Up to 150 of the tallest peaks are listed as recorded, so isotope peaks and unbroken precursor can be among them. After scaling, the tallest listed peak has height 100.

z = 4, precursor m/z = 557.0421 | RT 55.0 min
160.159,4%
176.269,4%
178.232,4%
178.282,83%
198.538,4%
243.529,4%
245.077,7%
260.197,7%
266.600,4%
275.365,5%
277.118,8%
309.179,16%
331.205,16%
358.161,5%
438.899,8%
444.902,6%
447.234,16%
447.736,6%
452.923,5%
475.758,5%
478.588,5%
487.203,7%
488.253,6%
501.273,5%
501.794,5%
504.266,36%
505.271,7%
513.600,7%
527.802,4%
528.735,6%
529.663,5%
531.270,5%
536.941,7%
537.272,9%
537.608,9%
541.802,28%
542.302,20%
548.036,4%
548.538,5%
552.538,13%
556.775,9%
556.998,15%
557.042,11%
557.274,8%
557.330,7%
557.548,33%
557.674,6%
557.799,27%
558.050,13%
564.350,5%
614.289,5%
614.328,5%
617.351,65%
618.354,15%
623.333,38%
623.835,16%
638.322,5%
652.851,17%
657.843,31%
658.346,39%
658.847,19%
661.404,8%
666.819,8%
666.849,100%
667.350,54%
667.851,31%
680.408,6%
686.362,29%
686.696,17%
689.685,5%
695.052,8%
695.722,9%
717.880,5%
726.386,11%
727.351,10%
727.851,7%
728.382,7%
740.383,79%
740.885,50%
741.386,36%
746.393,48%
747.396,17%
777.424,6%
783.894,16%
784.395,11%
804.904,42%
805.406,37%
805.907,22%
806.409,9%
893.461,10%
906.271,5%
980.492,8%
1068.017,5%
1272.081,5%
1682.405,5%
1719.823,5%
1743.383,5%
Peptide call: ELRTERPSIYSFELDEIK - 90%
Modifications: none
Monoisotopic mass: 2224.1376 Da
Precursor error: +0.8 ppm
Explained intensity: 65%
Bond coverage: 7 of 17
Protein: Probable dual-specificity RNA methyltransferase RlmN (rlmN, O34617)
Location: 12-29
Species: Bacillus subtilis
Stretches of unproven order: E1-I9, D15-E16, I17-K18
Interpreted peaks: 260.197 y2+; 504.266 y4+; 617.351 y5+; 309.179 y5++; 746.393 y6+; 893.461 y7+; 447.234 y7++; 980.492 y8+; 541.802 b9++; 623.333 b10++; 666.849 b11++; 444.902 b11+++; 740.383 b12++; 804.904 b13++; 536.941 b13+++; 728.382 y6-H2O+; 614.328 b10-H2O++; 657.843 b11-H2O++; 552.538 prec-H2O++++; 557.042 prec++++; 245.077 int DE; 277.118 int FE; 358.161 int ELD; 487.203 int ELDE; 447.736 y7++ iso1; 505.271 y4+ iso1; 537.272 b13+++ iso1; 537.608 b13+++ iso2; 542.302 b9++ iso1; 618.354 y5+ iso1; 623.835 b10++ iso1; 658.346 b11-H2O++ iso1; 658.847 b11-H2O++ iso2; 667.350 b11++ iso1; 667.851 b11++ iso2; 740.885 b12++ iso1; 741.386 b12++ iso2; 747.396 y6+ iso1; 805.406 b13++ iso1; 805.907 b13++ iso2; 806.409 b13++ iso3

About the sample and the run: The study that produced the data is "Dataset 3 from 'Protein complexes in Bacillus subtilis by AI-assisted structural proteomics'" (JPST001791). Organism(s): Bacillus subtilis subsp. subtilis str. 168. The sample: strain: 168; material: cells, soluble proteome; treatment: in-cell crosslinking with DSSO; extract: crosslinked peptides enriched by cation exchange and size exclusion chromatography. The digest was prepared with trypsin. The mass spectrometer was Orbitrap Fusion Lumos.